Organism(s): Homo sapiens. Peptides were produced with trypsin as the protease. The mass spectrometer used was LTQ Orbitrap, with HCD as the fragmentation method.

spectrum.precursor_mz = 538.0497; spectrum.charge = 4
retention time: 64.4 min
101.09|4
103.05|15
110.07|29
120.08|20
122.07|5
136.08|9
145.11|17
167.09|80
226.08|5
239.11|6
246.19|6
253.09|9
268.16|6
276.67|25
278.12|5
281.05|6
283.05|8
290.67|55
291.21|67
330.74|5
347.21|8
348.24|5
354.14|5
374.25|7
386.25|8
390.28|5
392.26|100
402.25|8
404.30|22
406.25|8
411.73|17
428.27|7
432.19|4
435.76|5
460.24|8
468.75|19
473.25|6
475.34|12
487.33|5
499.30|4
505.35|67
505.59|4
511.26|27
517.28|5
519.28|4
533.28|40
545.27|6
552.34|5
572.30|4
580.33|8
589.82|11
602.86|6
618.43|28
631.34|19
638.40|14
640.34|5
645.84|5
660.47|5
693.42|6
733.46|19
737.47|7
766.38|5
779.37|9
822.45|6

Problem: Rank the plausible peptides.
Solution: [iTRAQ4plex]-LQH[Carbamidomethyl]LENELTHDIITK[iTRAQ4plex], 90%

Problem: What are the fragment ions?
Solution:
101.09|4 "none"
103.05|15 "none"
110.07|29 "imm. H"
120.08|20 "none"
122.07|5 "none"
136.08|9 "none"
145.11|17 "cleaved tag"
167.09|80 "none"
226.08|5 "none"
239.11|6 "internal-TH"
246.19|6 "none"
253.09|9 "internal-HD"
268.16|6 "none"
276.67|25 "none"
278.12|5 "none"
281.05|6 "none"
283.05|8 "none"
290.67|55 "b3++"
291.21|67 "y1"
330.74|5 "none"
347.21|8 "b4++"
348.24|5 "none"
354.14|5 "internal-THD"
374.25|7 "y2-H2O"
386.25|8 "b2"
390.28|5 "none"
392.26|100 "y2"
402.25|8 "none"
404.30|22 "none"
406.25|8 "none"
411.73|17 "b5++"
428.27|7 "none"
432.19|4 "none"
435.76|5 "y6++"
460.24|8 "b6-NH3++"
468.75|19 "b6++"
473.25|6 "none"
475.34|12 "none"
487.33|5 "y3-H2O"
499.30|4 "none"
505.35|67 "y3"
505.59|4 "none"
511.26|27 "b11+++"
517.28|5 "none"
519.28|4 "none"
533.28|40 "b7++"
545.27|6 "none"
552.34|5 "a3"
572.30|4 "none"
580.33|8 "b3"
589.82|11 "b8++"
602.86|6 "none"
618.43|28 "y4"
631.34|19 "y14+++"
638.40|14 "none"
640.34|5 "b9++"
645.84|5 "none"
660.47|5 "none"
693.42|6 "b4"
733.46|19 "y5"
737.47|7 "none"
766.38|5 "b11++"
779.37|9 "none"
822.45|6 "b5"

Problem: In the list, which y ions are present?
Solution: y1, y2, y3, y4, y5, y6 and y14.

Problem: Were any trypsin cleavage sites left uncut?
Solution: None present.